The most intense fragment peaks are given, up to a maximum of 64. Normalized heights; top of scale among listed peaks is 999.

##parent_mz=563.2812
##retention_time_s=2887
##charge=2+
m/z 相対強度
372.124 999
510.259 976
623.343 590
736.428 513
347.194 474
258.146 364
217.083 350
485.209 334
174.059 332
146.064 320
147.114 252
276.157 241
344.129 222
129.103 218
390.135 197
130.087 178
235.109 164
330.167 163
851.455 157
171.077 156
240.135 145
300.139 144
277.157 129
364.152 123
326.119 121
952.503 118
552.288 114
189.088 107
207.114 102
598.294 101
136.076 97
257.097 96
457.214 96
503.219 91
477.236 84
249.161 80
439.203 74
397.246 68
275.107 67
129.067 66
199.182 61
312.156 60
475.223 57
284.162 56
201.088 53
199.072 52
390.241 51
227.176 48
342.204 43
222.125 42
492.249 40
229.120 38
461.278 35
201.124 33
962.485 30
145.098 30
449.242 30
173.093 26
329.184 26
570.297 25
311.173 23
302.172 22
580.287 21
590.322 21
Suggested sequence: (ac)-MTDLIYAEK
Est. probability: 0.99
Other contenders: none
Modifications: acetylation on the N-terminus; Elemental formula: C50H80N10O17S; Error: +4.9 ppm; Matched intensity: 85%; Protein match: Prolyl 4-hydroxylase subunit alpha-2 (P4HA2, O15460); Taxon: Homo sapiens; Neutral mass: 1124.548 Da
Fragment assignments: 147.114 is y1, 276.157 is y2, 347.194 is y3, 510.259 is y4, 623.343 is y5, 736.428 is y6, 851.455 is y7, 952.503 is y8, 174.059 is b1, 275.107 is b2, 390.135 is b3, 503.219 is b4, 129.103 is y1-H2O, 130.087 is y1-NH3, 258.146 is y2-H2O, 329.184 is y3-H2O, 330.167 is y3-NH3, 492.249 is y4-H2O, 257.097 is b2-H2O, 372.124 is b3-H2O, 485.209 is b4-H2O, 598.294 is b5-H2O, 146.064 is a1, 475.223 is a4, 173.093 is AE-CO internal, 189.088 is TD-CO internal, 199.072 is TD-H2O internal, 199.182 is LI-CO internal, 201.088 is AE internal, 201.124 is DL-CO internal, 207.114 is YA-CO internal, 217.083 is TD internal, 227.176 is LI internal, 229.120 is DL internal, 235.109 is YA internal, 249.161 is IY-CO internal, 277.157 is IY internal, 342.204 is DLI internal, 364.152 is YAE internal, 390.241 is LIY internal, 461.278 is LIYA internal, 477.236 is IYAE internal, 136.076 is imm Y

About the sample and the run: The sample originates from Homo sapiens. Fragmentation = HCD.